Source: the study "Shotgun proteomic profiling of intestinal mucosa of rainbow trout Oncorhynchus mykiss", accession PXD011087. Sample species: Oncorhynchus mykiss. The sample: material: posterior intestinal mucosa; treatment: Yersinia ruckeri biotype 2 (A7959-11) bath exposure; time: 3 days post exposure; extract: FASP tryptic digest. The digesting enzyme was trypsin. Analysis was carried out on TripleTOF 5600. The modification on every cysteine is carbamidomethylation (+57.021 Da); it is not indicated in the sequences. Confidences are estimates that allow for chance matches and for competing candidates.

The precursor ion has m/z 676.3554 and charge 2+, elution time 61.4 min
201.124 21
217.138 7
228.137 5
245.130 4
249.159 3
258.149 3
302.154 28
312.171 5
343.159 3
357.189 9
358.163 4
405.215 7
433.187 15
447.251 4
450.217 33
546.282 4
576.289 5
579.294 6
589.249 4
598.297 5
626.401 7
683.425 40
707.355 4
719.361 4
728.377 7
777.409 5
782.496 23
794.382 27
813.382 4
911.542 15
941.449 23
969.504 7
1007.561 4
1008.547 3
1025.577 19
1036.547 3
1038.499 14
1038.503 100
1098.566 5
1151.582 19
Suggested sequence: TVLPFSQEFQR (prob. 99%)
Modified residues: none
Molecular formula: C62H94N16O18
Calculated monoisotopic mass: 1350.6932 Da
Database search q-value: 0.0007
Order not fixed by the main ion series: T1-V2, E8-R11
Fragment annotation: 794.382 y6+; 941.449 y7+; 201.124 b2+; 1151.582 y9+; 1038.499 y8+; 579.294 y4+; 576.289 y9++; 707.355 y5+